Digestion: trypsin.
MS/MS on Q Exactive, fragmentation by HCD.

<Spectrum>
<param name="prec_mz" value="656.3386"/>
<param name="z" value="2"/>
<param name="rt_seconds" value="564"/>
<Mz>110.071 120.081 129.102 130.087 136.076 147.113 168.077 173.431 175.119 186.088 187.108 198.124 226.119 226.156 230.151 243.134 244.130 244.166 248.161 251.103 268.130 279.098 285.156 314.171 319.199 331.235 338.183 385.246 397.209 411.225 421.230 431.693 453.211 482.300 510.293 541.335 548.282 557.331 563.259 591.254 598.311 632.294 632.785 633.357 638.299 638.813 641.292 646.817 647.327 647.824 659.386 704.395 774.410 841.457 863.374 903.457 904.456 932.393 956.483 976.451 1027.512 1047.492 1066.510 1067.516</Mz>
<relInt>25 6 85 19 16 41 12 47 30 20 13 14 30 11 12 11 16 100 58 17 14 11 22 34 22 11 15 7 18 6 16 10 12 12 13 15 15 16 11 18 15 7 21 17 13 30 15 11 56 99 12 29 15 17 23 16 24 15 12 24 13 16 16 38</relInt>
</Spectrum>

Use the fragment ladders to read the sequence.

With m/z 656.3386 and charge 2+, the precursor has a neutral mass of 1310.663 Da.

y series (read from the C-terminus; start 19.018, water plus a proton):
y1 147.113: +128.095 = K
y2 248.161: +101.048 = T
y3 319.199: +71.038 = A
y 633.357: +314.158 = a gap, perhaps K + W
y 704.395: +71.038 = A
y 841.457: +137.062 = H
y 956.483: +115.026 = D
y 1027.512: +71.029 = A
From the final y ion to the full peptide (MH+): 284.16 = a gap, perhaps Q + R

b fragments, read from the N-terminus, starting with one proton (1.007):
b2 186.088: +185.081 = a gap, perhaps A + N, or G + Q
b3 285.156: +99.068 = V

Putting the steps together: <gap 185.081>VADHA<gap 314.158>ATK. This is not a full sequence.

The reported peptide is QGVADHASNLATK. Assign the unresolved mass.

QG weighs 185.080, for the gap of 185.081.
SNL weighs 314.159, for the gap of 314.158.
Peptide mass: 1310.658 Da (calculated).

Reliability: 99%
Identified fragments:
ion	m/z
y1	147.11
y2	248.16
y3	319.20
y6	633.36
y7	704.40
y8	841.46
y8(2+)	421.23
y9	956.48
y10	1027.51
b2	186.09
b3	285.16
y1-H2O	129.10
y1-NH3	130.09
y2-H2O	230.15
b2-H2O	168.08
b3-NH3	268.13
b4-H2O	338.18
b5-H2O	453.21
b6-NH3	591.25
b9-H2O(2+)	431.69
b10-NH3	976.45
b11-NH3	1047.49
precursor-H2O(2+)	647.33
precursor-NH3(2+)	647.82
Imm-H	110.07